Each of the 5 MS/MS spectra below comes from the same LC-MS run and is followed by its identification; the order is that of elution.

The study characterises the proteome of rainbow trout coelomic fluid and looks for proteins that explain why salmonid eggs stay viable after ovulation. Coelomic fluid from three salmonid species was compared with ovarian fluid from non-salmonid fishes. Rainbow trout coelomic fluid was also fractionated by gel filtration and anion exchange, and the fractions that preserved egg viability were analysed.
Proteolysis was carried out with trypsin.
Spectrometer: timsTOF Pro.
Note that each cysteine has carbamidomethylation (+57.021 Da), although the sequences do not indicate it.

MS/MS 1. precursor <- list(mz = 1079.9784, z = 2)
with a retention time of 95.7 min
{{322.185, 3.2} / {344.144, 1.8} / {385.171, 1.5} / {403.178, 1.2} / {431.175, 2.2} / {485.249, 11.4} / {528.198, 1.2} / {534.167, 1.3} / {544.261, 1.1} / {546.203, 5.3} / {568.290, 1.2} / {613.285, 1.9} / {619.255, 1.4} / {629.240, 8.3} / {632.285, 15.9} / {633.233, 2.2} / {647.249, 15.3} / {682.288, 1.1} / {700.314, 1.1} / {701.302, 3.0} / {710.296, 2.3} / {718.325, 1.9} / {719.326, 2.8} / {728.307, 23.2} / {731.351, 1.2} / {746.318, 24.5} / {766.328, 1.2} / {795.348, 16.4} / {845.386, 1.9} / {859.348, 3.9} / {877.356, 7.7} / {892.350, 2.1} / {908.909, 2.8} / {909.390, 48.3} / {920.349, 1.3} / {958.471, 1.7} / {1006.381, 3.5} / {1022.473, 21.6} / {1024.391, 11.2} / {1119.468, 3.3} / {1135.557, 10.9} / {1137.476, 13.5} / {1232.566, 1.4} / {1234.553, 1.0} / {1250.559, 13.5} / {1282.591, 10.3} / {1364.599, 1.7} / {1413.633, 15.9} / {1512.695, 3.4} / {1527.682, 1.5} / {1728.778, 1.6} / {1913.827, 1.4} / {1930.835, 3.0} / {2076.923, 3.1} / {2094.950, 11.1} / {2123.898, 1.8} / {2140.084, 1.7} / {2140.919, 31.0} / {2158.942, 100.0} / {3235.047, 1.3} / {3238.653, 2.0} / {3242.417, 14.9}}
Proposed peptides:
1. DLDSDTVMM[Oxidation]LINYM[Oxidation]YFR - 99%
Formula: C94H143N21O31S3
Error: +0.1 ppm
Precursor neutral mass: 2157.942 Da
Stretches of unproven order: D1-L2, F16-R17
Ion assignments:
{{322.185, 3.2} = y2 / {344.144, 1.8} = b3 / {385.171, 1.5} = unknown / {403.178, 1.2} = a4 / {431.175, 2.2} = b4 / {485.249, 11.4} = y3 / {528.198, 1.2} = unknown / {534.167, 1.3} = unknown / {544.261, 1.1} = unknown / {546.203, 5.3} = b5 / {568.290, 1.2} = y4-CH4SO / {613.285, 1.9} = unknown / {619.255, 1.4} = a6 / {629.240, 8.3} = b6-H2O / {632.285, 15.9} = y4 / {633.233, 2.2} = unknown / {647.249, 15.3} = b6 / {682.288, 1.1} = unknown / {700.314, 1.1} = unknown / {701.302, 3.0} = unknown / {710.296, 2.3} = unknown / {718.325, 1.9} = a7 / {719.326, 2.8} = unknown / {728.307, 23.2} = b7-H2O / {731.351, 1.2} = y5-CH4SO / {746.318, 24.5} = b7 / {766.328, 1.2} = unknown / {795.348, 16.4} = y5 / {845.386, 1.9} = y6-CH4SO / {859.348, 3.9} = b8-H2O / {877.356, 7.7} = b8 / {892.350, 2.1} = unknown / {908.909, 2.8} = unknown / {909.390, 48.3} = y6 / {920.349, 1.3} = unknown / {958.471, 1.7} = y7-CH4SO / {1006.381, 3.5} = b9-H2O / {1022.473, 21.6} = y7 / {1024.391, 11.2} = b9 / {1119.468, 3.3} = b10-H2O / {1135.557, 10.9} = y8 / {1137.476, 13.5} = b10 / {1232.566, 1.4} = unknown / {1234.553, 1.0} = unknown / {1250.559, 13.5} = b11 / {1282.591, 10.3} = y9 / {1364.599, 1.7} = b12 / {1413.633, 15.9} = y10 / {1512.695, 3.4} = y11 / {1527.682, 1.5} = unknown / {1728.778, 1.6} = y13 / {1913.827, 1.4} = unknown / {1930.835, 3.0} = y15 / {2076.923, 3.1} = unknown / {2094.950, 11.1} = unknown / {2123.898, 1.8} = unknown / {2140.084, 1.7} = unknown / {2140.919, 31.0} = unknown / {2158.942, 100.0} = p / {3235.047, 1.3} = unknown / {3238.653, 2.0} = unknown / {3242.417, 14.9} = unknown}

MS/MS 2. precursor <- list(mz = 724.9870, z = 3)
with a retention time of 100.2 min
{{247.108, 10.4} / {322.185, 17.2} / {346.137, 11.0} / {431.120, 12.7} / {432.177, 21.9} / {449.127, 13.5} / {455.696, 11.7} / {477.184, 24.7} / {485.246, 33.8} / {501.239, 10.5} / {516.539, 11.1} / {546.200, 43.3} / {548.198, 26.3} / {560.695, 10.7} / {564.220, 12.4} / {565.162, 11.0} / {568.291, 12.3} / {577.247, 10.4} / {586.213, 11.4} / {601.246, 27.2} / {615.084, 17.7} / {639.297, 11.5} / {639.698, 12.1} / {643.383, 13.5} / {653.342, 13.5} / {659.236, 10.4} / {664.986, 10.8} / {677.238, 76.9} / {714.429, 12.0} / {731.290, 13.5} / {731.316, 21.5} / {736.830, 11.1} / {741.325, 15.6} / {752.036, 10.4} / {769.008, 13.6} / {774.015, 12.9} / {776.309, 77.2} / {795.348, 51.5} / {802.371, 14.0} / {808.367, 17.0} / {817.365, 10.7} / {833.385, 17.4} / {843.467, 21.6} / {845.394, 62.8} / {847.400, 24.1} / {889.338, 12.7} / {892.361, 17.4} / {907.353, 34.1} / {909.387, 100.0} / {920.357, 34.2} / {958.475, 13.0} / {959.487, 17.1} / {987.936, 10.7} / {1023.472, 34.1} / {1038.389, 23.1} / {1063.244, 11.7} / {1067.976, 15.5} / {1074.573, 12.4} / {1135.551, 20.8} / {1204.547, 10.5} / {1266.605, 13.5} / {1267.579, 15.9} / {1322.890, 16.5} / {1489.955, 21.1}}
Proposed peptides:
1. DLDSDMVMMLINYM[Oxidation]YFR - 99%
Formula: C95H145N21O29S4
Error: -0.4 ppm
Precursor neutral mass: 2171.939 Da
Stretches of unproven order: D1-D5, Y13-M14, F16-R17
Ion assignments:
{{247.108, 10.4} = unknown / {322.185, 17.2} = y2 / {346.137, 11.0} = unknown / {431.120, 12.7} = unknown / {432.177, 21.9} = unknown / {449.127, 13.5} = unknown / {455.696, 11.7} = unknown / {477.184, 24.7} = internal DMVM / {485.246, 33.8} = y3 / {501.239, 10.5} = unknown / {516.539, 11.1} = unknown / {546.200, 43.3} = b5 / {548.198, 26.3} = unknown / {560.695, 10.7} = unknown / {564.220, 12.4} = unknown / {565.162, 11.0} = unknown / {568.291, 12.3} = y8++ / {577.247, 10.4} = unknown / {586.213, 11.4} = unknown / {601.246, 27.2} = unknown / {615.084, 17.7} = unknown / {639.297, 11.5} = unknown / {639.698, 12.1} = unknown / {643.383, 13.5} = unknown / {653.342, 13.5} = unknown / {659.236, 10.4} = b6-H2O / {664.986, 10.8} = unknown / {677.238, 76.9} = b6 / {714.429, 12.0} = unknown / {731.290, 13.5} = unknown / {731.316, 21.5} = unknown / {736.830, 11.1} = unknown / {741.325, 15.6} = unknown / {752.036, 10.4} = unknown / {769.008, 13.6} = unknown / {774.015, 12.9} = unknown / {776.309, 77.2} = b7 / {795.348, 51.5} = y5 / {802.371, 14.0} = unknown / {808.367, 17.0} = unknown / {817.365, 10.7} = unknown / {833.385, 17.4} = unknown / {843.467, 21.6} = unknown / {845.394, 62.8} = y6-CH4SO / {847.400, 24.1} = unknown / {889.338, 12.7} = b8-H2O / {892.361, 17.4} = y6-NH3 / {907.353, 34.1} = b8 / {909.387, 100.0} = y6 / {920.357, 34.2} = unknown / {958.475, 13.0} = y7-CH4SO / {959.487, 17.1} = unknown / {987.936, 10.7} = unknown / {1023.472, 34.1} = unknown / {1038.389, 23.1} = b9 / {1063.244, 11.7} = unknown / {1067.976, 15.5} = unknown / {1074.573, 12.4} = unknown / {1135.551, 20.8} = y8 / {1204.547, 10.5} = unknown / {1266.605, 13.5} = y9 / {1267.579, 15.9} = unknown / {1322.890, 16.5} = unknown / {1489.955, 21.1} = unknown}

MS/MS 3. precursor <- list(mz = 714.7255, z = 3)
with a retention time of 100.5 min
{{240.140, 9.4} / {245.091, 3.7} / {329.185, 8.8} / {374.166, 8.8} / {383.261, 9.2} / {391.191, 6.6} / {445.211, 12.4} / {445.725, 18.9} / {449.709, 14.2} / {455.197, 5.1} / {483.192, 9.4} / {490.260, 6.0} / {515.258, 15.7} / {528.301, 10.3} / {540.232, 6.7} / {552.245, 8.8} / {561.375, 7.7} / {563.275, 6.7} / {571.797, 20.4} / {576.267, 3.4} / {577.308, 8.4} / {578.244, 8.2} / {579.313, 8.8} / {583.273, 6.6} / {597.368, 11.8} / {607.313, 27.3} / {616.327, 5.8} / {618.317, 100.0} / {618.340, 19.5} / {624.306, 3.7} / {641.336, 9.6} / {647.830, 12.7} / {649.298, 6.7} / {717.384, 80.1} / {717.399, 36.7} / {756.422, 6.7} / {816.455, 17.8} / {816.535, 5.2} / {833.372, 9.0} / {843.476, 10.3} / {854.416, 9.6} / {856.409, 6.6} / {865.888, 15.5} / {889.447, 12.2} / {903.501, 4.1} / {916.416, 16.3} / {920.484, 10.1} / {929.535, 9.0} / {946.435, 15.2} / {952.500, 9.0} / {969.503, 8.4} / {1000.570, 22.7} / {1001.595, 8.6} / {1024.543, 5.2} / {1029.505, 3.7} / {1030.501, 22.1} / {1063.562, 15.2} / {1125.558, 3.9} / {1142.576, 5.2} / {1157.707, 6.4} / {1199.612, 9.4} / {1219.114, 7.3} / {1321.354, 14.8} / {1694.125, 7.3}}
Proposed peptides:
1. QPVPM[Oxidation]PSYLIAIVVGAVESR - 90%
Formula: C97H160N24O28S
Error: -0.4 ppm
Precursor neutral mass: 2141.155 Da
Stretches of unproven order: Q1-Y8, G15-A16, E18-R20
Ion assignments:
{{240.140, 9.4} = unknown / {245.091, 3.7} = unknown / {329.185, 8.8} = unknown / {374.166, 8.8} = y3-NH3 / {383.261, 9.2} = internal AIVV / {391.191, 6.6} = y3 / {445.211, 12.4} = unknown / {445.725, 18.9} = unknown / {449.709, 14.2} = unknown / {455.197, 5.1} = unknown / {483.192, 9.4} = unknown / {490.260, 6.0} = y4 / {515.258, 15.7} = unknown / {528.301, 10.3} = unknown / {540.232, 6.7} = unknown / {552.245, 8.8} = b5-NH3 / {561.375, 7.7} = unknown / {563.275, 6.7} = unknown / {571.797, 20.4} = unknown / {576.267, 3.4} = unknown / {577.308, 8.4} = unknown / {578.244, 8.2} = unknown / {579.313, 8.8} = unknown / {583.273, 6.6} = unknown / {597.368, 11.8} = unknown / {607.313, 27.3} = unknown / {616.327, 5.8} = unknown / {618.317, 100.0} = y6 / {618.340, 19.5} = unknown / {624.306, 3.7} = unknown / {641.336, 9.6} = unknown / {647.830, 12.7} = unknown / {649.298, 6.7} = b6-NH3 / {717.384, 80.1} = y7 / {717.399, 36.7} = unknown / {756.422, 6.7} = unknown / {816.455, 17.8} = y8 / {816.535, 5.2} = unknown / {833.372, 9.0} = unknown / {843.476, 10.3} = unknown / {854.416, 9.6} = unknown / {856.409, 6.6} = unknown / {865.888, 15.5} = unknown / {889.447, 12.2} = unknown / {903.501, 4.1} = unknown / {916.416, 16.3} = b8 / {920.484, 10.1} = unknown / {929.535, 9.0} = y9 / {946.435, 15.2} = unknown / {952.500, 9.0} = unknown / {969.503, 8.4} = unknown / {1000.570, 22.7} = y10 / {1001.595, 8.6} = unknown / {1024.543, 5.2} = unknown / {1029.505, 3.7} = b9 / {1030.501, 22.1} = unknown / {1063.562, 15.2} = unknown / {1125.558, 3.9} = b10-NH3 / {1142.576, 5.2} = b10 / {1157.707, 6.4} = unknown / {1199.612, 9.4} = unknown / {1219.114, 7.3} = unknown / {1321.354, 14.8} = unknown / {1694.125, 7.3} = unknown}

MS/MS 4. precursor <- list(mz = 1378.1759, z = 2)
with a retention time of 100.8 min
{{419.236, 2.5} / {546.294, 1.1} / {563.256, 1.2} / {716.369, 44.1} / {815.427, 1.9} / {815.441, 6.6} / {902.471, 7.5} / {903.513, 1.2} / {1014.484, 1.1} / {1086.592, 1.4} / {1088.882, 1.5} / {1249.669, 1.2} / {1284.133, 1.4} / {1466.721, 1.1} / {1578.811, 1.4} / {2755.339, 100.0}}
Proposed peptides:
1. STQDTIM[Oxidation]ALEALSEYALSVPEAPFR - 90%
Formula: C121H191N29O42S
Error: -1.8 ppm
Precursor neutral mass: 2754.337 Da
Stretches of unproven order: S1-T2, Q3-A11, L12-Y15, A16-L17, P20-A22, P23-R25
Ion assignments:
{{419.236, 2.5} = y3 / {546.294, 1.1} = unknown / {563.256, 1.2} = unknown / {716.369, 44.1} = y6 / {815.427, 1.9} = unknown / {815.441, 6.6} = y7 / {902.471, 7.5} = y8 / {903.513, 1.2} = unknown / {1014.484, 1.1} = unknown / {1086.592, 1.4} = y10 / {1088.882, 1.5} = unknown / {1249.669, 1.2} = unknown / {1284.133, 1.4} = y23++ / {1466.721, 1.1} = unknown / {1578.811, 1.4} = y14 / {2755.339, 100.0} = p}

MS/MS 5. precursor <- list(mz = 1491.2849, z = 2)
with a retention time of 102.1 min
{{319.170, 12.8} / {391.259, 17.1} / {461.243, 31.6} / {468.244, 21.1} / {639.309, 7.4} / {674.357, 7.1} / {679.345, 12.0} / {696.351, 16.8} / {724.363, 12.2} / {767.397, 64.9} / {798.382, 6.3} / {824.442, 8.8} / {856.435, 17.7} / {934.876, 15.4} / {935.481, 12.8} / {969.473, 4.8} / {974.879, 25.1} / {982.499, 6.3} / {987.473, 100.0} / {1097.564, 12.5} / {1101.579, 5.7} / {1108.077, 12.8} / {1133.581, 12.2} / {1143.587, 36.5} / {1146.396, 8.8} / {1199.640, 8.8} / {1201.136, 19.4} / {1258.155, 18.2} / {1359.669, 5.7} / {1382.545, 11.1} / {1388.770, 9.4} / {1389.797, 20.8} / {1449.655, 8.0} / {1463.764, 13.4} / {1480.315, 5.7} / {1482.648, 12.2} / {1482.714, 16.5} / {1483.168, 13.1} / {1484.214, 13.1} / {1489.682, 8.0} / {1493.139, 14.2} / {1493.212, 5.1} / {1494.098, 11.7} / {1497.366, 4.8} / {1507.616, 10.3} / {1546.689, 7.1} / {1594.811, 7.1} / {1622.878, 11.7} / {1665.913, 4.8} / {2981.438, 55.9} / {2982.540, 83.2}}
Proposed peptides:
1. [Gln->pyro-Glu]-QSIGVDLAPAVQILAYCVLPSENVAAGSR - 90%
Formula: C131H213N35O42S
Error: +7.5 ppm
Precursor neutral mass: 2980.555 Da
Stretches of unproven order: Q1-V5, D6-L7, P9-A10, V11-L14, A15-Y16, V18-L19, P20-E22, N23-V24, G27-R29
Ion assignments:
{{319.170, 12.8} = y3 / {391.259, 17.1} = unknown / {461.243, 31.6} = y5 / {468.244, 21.1} = b5 / {639.309, 7.4} = unknown / {674.357, 7.1} = y7 / {679.345, 12.0} = unknown / {696.351, 16.8} = b7 / {724.363, 12.2} = unknown / {767.397, 64.9} = b8 / {798.382, 6.3} = unknown / {824.442, 8.8} = unknown / {856.435, 17.7} = unknown / {934.876, 15.4} = unknown / {935.481, 12.8} = b10 / {969.473, 4.8} = y10-H2O / {974.879, 25.1} = unknown / {982.499, 6.3} = unknown / {987.473, 100.0} = y10 / {1097.564, 12.5} = unknown / {1101.579, 5.7} = unknown / {1108.077, 12.8} = y21++ / {1133.581, 12.2} = unknown / {1143.587, 36.5} = y22++ / {1146.396, 8.8} = unknown / {1199.640, 8.8} = y12 / {1201.136, 19.4} = unknown / {1258.155, 18.2} = unknown / {1359.669, 5.7} = y13 / {1382.545, 11.1} = unknown / {1388.770, 9.4} = b14 / {1389.797, 20.8} = unknown / {1449.655, 8.0} = unknown / {1463.764, 13.4} = unknown / {1480.315, 5.7} = unknown / {1482.648, 12.2} = unknown / {1482.714, 16.5} = unknown / {1483.168, 13.1} = unknown / {1484.214, 13.1} = unknown / {1489.682, 8.0} = unknown / {1493.139, 14.2} = unknown / {1493.212, 5.1} = unknown / {1494.098, 11.7} = unknown / {1497.366, 4.8} = unknown / {1507.616, 10.3} = unknown / {1546.689, 7.1} = unknown / {1594.811, 7.1} = unknown / {1622.878, 11.7} = b16 / {1665.913, 4.8} = unknown / {2981.438, 55.9} = unknown / {2982.540, 83.2} = unknown}